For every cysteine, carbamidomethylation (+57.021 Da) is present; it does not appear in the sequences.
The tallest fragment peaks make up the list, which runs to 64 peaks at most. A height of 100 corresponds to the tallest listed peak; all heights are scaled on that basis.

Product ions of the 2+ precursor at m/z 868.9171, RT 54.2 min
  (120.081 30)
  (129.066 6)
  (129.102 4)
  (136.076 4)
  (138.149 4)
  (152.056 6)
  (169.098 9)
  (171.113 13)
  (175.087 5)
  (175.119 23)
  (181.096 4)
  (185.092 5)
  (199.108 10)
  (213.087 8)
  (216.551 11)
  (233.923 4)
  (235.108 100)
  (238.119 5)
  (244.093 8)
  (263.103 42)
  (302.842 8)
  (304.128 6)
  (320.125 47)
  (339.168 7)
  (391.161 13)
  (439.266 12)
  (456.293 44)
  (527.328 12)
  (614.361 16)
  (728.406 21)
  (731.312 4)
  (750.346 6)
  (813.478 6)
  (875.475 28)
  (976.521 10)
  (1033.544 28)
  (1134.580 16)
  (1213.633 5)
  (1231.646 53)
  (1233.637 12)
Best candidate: DFGADPTGTFNSAPAIR (99%)
Modifications: none
Molecular formula: C76H113N21O26
Calculated mass: 1735.8166 Da
Matched intensity: 86%
Bond coverage: 13 of 16
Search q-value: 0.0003
From protein: Exo-beta-1,3-glucanase (PROFUN_10385, A0A2P6NED3)
Order not fixed by the main ion series: D1-F2, P14-I16
Fragment annotation: [(120.081, "imm F"), (129.066, "int GA"), (169.098, "int AP"), (171.113, "int PT-CO"), (175.119, "y1"), (181.096, "int PT-H2O"), (185.092, "int DP-CO"), (199.108, "int PT"), (213.087, "int DP"), (235.108, "a2"), (244.093, "int GAD"), (263.103, "b2"), (320.125, "b3"), (391.161, "b4"), (439.266, "y4-NH3"), (456.293, "y4"), (527.328, "y5"), (614.361, "y6"), (728.406, "y7"), (875.475, "y8"), (976.521, "y9"), (1033.544, "y10"), (1134.580, "y11"), (1213.633, "y12-H2O"), (1231.646, "y12")]

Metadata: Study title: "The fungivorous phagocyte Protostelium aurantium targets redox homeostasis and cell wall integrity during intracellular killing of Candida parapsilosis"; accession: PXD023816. Species in the dataset: Lodderomyces parapsilosis and Planoprotostelium fungivorum. Conditions of this sample: material: amoeba trophozoite cytoplasmic granules; medium: 2 mM phosphate buffer with Candida parapsilosis as food; extract: 2% acetic acid extract of membrane pellet, 10 kDa concentrated. Digestion protease: trypsin. Instrument for these spectra: Q Exactive HF.